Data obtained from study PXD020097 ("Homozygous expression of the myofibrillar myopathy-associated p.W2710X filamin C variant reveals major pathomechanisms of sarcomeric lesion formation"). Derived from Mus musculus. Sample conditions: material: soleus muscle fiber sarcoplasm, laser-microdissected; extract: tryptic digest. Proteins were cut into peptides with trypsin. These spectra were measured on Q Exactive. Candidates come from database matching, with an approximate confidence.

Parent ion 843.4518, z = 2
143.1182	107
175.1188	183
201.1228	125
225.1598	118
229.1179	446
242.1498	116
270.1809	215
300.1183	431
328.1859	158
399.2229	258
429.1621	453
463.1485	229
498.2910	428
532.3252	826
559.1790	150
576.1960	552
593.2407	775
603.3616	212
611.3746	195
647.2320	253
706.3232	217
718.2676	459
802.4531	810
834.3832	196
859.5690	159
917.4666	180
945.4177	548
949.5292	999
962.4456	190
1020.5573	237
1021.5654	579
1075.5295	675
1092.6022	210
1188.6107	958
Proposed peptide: GLVEVIIQQLSEDDK - confident, 99%
Elemental formula: C73H124N18O27 | Mass error: +0.4 ppm | Matched intensity: 39% | Backbone bonds with an ion: 8 of 14 | From protein: Myomesin-3 (Myom3, A2ABU4) | Organism: Mus musculus
Explained peaks:
* 143.1182 = a2+
* 270.1809 = b3+
* 328.1859 = int. VEV
* 399.2229 = b4+
* 498.2910 = b5+
* 593.2407 = y5+
* 611.3746 = b6+
* 706.3232 = y6+
* 834.3832 = y7+
* 945.4177 = y8-NH3+
* 962.4456 = y8+
* 1075.5295 = y9+
* 1188.6107 = y10+